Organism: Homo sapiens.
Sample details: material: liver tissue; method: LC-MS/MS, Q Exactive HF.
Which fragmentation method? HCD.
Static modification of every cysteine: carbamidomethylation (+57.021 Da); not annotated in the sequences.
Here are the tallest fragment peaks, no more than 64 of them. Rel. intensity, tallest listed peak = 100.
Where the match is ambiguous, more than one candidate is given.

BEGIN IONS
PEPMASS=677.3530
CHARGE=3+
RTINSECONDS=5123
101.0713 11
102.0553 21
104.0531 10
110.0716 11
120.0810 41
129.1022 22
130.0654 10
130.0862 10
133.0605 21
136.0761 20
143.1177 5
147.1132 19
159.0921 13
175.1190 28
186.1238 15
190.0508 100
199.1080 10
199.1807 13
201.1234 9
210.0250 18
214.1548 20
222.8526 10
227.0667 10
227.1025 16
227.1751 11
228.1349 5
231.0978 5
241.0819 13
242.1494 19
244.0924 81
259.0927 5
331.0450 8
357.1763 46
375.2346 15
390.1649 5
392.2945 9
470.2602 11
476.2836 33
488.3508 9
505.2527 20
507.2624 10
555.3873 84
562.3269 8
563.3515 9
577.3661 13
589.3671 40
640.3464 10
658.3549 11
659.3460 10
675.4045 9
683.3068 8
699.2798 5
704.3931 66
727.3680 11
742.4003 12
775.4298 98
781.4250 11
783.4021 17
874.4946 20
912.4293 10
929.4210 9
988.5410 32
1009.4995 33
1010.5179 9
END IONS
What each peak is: {"175.1190": "y1", "375.2346": "y3", "476.2836": "y4", "589.3671": "y5", "704.3931": "y6", "775.4298": "y7", "874.4946": "y8", "988.5410": "y9", "244.0924": "b2", "357.1763": "b3", "470.2602": "b4", "727.3680": "b6", "929.4210": "b8", "227.0667": "b2-NH3", "101.0713": "Q immonium", "102.0553": "E immonium"}
Leading candidate: N(+0.98)QLLQEDSLNVADLTSLR
Conf.: likely, 70%
Next best: NQ(+0.98)LLQEDSLNVADLTSLR, long shot, 30%
Protein: Proteasome activator complex subunit 2 (PSME2, Q9UL46); Location: 44-61; Taxon: Homo sapiens; Observed mass: 2029.037 Da